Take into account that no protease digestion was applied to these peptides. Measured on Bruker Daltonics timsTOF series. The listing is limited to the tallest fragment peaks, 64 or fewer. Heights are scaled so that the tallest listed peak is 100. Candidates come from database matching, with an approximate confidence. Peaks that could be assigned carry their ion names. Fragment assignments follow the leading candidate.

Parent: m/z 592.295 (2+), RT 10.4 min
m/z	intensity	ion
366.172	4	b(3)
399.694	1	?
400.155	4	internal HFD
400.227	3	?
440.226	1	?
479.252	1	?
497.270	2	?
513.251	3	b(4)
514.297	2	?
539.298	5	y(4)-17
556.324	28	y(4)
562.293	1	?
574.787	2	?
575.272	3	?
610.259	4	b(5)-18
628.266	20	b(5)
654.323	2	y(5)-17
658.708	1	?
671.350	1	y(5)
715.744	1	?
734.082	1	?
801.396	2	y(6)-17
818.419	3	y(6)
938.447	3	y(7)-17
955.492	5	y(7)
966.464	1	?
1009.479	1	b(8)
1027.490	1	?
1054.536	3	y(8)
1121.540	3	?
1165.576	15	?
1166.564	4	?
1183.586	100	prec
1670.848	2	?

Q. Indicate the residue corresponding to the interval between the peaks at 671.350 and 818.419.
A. The spacing of 147.069 matches phenylalanine (F), whose residue mass is 147.068.

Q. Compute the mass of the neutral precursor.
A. 1182.575 Da, found by subtracting 1.00728 from the m/z and multiplying the difference by 2.

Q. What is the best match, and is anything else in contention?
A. EVHFDPRQR, almost certain

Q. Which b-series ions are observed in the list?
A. b3, b4, b5 and b8.